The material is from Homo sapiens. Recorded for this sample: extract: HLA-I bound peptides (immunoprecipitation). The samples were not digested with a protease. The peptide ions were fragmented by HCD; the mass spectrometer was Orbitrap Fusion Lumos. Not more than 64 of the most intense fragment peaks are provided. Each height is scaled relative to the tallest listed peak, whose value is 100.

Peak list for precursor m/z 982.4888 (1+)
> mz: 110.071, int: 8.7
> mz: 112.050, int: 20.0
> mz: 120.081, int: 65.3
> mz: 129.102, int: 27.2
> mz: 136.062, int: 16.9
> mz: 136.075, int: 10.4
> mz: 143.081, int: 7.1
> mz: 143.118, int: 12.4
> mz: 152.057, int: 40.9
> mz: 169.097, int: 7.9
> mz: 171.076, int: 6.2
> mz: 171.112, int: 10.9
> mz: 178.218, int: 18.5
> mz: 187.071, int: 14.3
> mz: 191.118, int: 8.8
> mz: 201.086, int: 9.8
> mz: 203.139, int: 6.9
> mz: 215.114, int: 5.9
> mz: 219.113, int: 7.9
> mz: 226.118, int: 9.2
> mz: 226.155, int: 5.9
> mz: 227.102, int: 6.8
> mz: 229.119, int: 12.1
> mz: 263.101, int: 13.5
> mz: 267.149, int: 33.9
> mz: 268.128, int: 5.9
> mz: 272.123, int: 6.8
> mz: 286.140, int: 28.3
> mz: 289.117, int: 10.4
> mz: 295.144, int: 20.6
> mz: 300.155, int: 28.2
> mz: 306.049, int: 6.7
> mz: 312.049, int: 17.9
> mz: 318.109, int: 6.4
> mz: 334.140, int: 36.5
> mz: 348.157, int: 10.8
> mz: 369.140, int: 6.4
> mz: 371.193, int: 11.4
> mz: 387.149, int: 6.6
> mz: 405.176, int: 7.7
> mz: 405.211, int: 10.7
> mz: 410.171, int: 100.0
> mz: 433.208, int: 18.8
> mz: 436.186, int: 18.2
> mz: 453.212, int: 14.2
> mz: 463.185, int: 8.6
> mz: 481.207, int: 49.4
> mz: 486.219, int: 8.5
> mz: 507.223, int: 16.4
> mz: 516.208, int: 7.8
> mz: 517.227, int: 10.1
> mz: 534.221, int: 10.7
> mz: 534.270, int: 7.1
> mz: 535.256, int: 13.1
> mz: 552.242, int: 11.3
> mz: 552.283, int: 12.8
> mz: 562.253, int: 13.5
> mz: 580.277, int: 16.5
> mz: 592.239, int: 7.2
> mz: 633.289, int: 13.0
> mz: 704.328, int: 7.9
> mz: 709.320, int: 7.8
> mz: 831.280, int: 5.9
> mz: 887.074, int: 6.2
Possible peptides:
* FFDAVEAAL, confident, 99%
Molecular formula: C47H67N9O14
Calculated monoisotopic mass: 981.4807 Da
Precursor mass error: +0.8 ppm
Share of listed intensity explained: 46%
Backbone bonds with an ion: 6 of 8
Protein match: Ceramide transfer protein (CERT1, Q9Y5P4)
Protein positions: 322-330
Organism: Homo sapiens
Neutral mass: 981.482 Da
Fragment assignments: 410.17 -> b3, 120.08 -> imm F, 481.21 -> b4, 334.14 -> int(FDA), 267.15 -> a2, 286.14 -> int(DAV), 300.16 -> int(AVE), 295.14 -> b2, 433.21 -> int(FDAV), 580.28 -> b5, 453.21 -> a4, 552.28 -> a5, 371.19 -> int(AVEA), 709.32 -> b6, 203.14 -> y2, 272.12 -> int(EAA)